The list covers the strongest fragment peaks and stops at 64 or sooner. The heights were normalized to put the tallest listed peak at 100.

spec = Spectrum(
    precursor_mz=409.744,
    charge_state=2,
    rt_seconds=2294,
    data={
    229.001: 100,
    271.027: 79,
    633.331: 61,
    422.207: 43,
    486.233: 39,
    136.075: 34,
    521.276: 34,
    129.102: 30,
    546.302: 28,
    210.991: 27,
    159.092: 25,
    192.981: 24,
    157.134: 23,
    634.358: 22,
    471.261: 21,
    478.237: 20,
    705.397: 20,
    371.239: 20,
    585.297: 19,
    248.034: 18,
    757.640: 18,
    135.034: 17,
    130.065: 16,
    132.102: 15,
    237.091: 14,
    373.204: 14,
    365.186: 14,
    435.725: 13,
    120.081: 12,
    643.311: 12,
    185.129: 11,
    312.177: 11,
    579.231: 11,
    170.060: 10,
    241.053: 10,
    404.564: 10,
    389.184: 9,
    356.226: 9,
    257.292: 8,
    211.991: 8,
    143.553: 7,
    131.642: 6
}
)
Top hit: IALVGKAM(ox) (confident, 98%)
Modified residues: oxidation on M8; Matched intensity: 19%; Source protein: Dolichyl-diphosphooligosaccharide--protein glycosyltransferase subunit STT3B (STT3B, Q8TCJ2); Residues: 631-638; Neutral mass: 817.473 Da; Residues whose order the peaks leave open: A7-M8
Peak annotations: 157.13 [a2]; 185.13 [b2]; 237.09 [y2]; 365.19 [y3]; 422.21 [y4]; 521.28 [y5]; 634.36 [y6]; 705.40 [y7]

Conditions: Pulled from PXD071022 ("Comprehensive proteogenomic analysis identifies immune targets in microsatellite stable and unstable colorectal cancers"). Organism: Homo sapiens. The sample: material: primary tumor tissue (colon); clinical group: colorectal adenocarcinoma; extract: HLA class I peptides (W6/32 immunoprecipitation). Proteolytic digestion was not part of the sample preparation. Instrument = Orbitrap Ascend.